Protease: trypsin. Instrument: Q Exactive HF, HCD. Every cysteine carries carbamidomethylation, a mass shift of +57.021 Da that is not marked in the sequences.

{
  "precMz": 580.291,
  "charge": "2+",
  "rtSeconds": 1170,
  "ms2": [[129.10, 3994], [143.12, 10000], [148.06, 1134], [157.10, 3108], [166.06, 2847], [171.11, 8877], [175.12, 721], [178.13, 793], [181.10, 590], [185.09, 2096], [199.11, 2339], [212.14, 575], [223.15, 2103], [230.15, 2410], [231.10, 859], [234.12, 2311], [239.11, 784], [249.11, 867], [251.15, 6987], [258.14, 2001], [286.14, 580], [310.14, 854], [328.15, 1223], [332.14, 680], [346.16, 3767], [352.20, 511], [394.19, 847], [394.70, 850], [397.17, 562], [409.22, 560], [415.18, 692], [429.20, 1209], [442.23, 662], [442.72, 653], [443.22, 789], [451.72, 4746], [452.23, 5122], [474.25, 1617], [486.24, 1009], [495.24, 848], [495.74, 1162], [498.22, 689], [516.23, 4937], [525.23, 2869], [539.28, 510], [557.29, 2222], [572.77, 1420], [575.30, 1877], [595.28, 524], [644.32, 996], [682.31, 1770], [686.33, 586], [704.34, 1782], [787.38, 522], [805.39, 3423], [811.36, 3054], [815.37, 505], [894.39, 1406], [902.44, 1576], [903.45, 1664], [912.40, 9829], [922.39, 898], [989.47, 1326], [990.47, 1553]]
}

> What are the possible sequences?
AVSPTETKPTE, probability 0.99

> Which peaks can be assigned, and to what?
148.06 y1
249.11 y2
346.16 y3
474.25 y4
575.30 y5
704.34 y6
805.39 y7
902.44 y8
451.72 y8²⁺
989.47 y9
495.24 y9²⁺
171.11 b2
258.14 b3
686.33 b7
231.10 y2-H2O
328.15 y3-H2O
557.29 y5-H2O
787.38 y7-H2O
394.19 y7-H2O²⁺
442.72 y8-H2O²⁺
486.24 y9-H2O²⁺
143.12 a2
230.15 a3
157.10 int(SP-CO)
181.10 int(PT-H2O)
185.09 int(SP)
199.11 int(PT)
286.14 int(SPT)
332.14 int(TET)
415.18 int(SPTE)
429.20 int(PTET)
394.70 y7-H2O²⁺ iso1
452.23 y8²⁺ iso1
903.45 y8 iso1
990.47 y9 iso1

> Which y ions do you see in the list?
y1, y2, y3, y4, y5, y6, y7, y8 and y9.

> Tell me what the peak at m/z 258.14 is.
That's b3 at m/z 258.14, in other words the first 3 residues (AVS), charge 1+.

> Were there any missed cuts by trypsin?
No.

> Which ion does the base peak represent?
m/z 143.12: a2, the first 2 residues (AV), charge 1+, minus CO.